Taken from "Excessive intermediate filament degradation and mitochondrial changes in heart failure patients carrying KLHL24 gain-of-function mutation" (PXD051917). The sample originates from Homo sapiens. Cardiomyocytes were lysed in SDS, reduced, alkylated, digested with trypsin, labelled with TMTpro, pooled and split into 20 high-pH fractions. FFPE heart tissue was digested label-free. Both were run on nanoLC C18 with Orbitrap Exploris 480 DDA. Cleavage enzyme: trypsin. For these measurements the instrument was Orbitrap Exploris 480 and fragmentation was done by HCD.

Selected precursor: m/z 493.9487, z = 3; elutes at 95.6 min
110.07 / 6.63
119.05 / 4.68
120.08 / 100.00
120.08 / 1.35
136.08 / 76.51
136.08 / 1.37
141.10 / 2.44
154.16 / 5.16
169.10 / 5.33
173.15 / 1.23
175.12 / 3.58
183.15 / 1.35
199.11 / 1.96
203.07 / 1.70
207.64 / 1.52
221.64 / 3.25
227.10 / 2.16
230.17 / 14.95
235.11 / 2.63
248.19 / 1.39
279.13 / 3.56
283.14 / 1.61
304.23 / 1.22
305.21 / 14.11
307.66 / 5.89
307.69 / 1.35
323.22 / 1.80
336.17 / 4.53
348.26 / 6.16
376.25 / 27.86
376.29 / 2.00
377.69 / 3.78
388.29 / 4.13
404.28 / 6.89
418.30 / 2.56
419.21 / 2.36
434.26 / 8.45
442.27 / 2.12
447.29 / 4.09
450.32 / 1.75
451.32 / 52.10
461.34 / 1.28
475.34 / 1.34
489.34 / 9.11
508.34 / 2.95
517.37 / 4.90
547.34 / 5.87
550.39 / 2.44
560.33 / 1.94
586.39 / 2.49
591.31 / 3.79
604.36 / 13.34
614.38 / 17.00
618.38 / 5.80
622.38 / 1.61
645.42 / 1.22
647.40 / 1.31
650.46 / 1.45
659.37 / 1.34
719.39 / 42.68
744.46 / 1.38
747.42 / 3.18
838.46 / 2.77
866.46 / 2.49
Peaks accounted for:
451.32: y1 +K[TMTpro]
614.38: y2 +Y
307.69: y2^2
376.25: b1 +[TMTpro]-A
489.34: b2 +L
604.36: b3 +D
719.39: b4 +D
866.46: b5 +F
348.26: a1
461.34: a2
838.46: a5
120.08: imm F
136.08: imm Y
305.21: intact tag
Potential peptides:
- [TMTpro]-ALDDFYK[TMTpro] (prob. 95%)
Molecular formula: C57[13C]14H108N10[15N]4O19
Mass error: -1.6 ppm
Intensity explained: 69%
Backbone bonds with an ion: 6 of 6
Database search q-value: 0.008
Order not fixed by the main ion series: none